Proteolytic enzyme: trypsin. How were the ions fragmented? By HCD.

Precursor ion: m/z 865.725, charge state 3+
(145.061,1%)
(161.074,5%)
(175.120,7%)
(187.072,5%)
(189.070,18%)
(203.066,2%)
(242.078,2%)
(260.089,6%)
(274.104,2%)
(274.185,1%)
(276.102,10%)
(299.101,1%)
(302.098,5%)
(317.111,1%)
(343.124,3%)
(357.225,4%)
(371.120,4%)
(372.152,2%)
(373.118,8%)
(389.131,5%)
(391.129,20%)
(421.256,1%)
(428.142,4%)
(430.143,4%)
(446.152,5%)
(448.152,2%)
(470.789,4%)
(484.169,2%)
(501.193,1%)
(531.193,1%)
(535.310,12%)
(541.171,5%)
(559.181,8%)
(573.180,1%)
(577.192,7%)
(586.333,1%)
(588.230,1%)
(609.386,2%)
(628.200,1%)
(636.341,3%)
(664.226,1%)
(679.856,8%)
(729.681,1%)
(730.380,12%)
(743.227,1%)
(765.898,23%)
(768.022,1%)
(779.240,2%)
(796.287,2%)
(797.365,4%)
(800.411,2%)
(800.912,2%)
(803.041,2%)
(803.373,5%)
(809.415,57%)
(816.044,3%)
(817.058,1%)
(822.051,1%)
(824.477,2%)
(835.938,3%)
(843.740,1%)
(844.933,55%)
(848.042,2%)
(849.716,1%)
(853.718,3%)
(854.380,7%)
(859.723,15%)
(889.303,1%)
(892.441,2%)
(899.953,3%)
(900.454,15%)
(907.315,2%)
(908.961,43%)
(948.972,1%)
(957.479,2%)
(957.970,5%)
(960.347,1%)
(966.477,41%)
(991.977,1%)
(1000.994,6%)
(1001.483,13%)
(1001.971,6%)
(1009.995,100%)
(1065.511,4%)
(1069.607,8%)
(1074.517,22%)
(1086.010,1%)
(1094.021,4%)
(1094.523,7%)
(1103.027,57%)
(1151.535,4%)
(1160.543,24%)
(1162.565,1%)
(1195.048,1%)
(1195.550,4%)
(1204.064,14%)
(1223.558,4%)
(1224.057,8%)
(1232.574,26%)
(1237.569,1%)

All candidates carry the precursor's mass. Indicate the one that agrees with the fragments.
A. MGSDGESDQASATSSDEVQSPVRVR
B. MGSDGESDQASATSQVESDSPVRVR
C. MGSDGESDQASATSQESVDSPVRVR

A, peptide MGSDGESDQASATSSDEVQSPVRVR. The b and y ion matches total 28 for A, 25 for B and 25 for C.

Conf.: 99%
Labelled peaks:
175.12	y1
274.19	y2
357.23	y6++
421.26	y7++
470.79	y8++
1069.61	y9
535.31	y9++
636.34	y11++
679.86	y12++
730.38	y13++
765.90	y14++
809.42	y15++
844.93	y16++
908.96	y17++
966.48	y18++
1010.00	y19++
1074.52	y20++
1103.03	y21++
1160.54	y22++
1204.06	y23++
803.04	y23+++
1232.57	y24++
822.05	y24+++
189.07	b2
276.10	b3
391.13	b4
448.15	b5
577.19	b6
664.23	b7
907.32	b9
609.39	y5-NH3
824.48	y7-NH3
800.41	y15-H2O++
800.91	y15-NH3++
835.94	y16-H2O++
899.95	y17-H2O++
900.45	y17-NH3++
957.48	y18-H2O++
957.97	y18-NH3++
1000.99	y19-H2O++
1001.48	y19-NH3++
1065.51	y20-H2O++
1094.02	y21-H2O++
1094.52	y21-NH3++
1151.54	y22-H2O++
1195.05	y23-H2O++
1195.55	y23-NH3++
1223.56	y24-H2O++
1224.06	y24-NH3++
373.12	b4-H2O
430.14	b5-H2O
559.18	b6-H2O
889.30	b9-H2O
960.35	b10-H2O
161.07	a2
859.72	p-H2O+++
145.06	internal-GS
187.07	internal-GE
203.07	internal-SD
242.08	internal-GSD-H2O
260.09	internal-GSD
274.10	internal-GES
302.10	internal-DGE
317.11	internal-GSDG
389.13	internal-SDGE
803.37	y23+++ iso1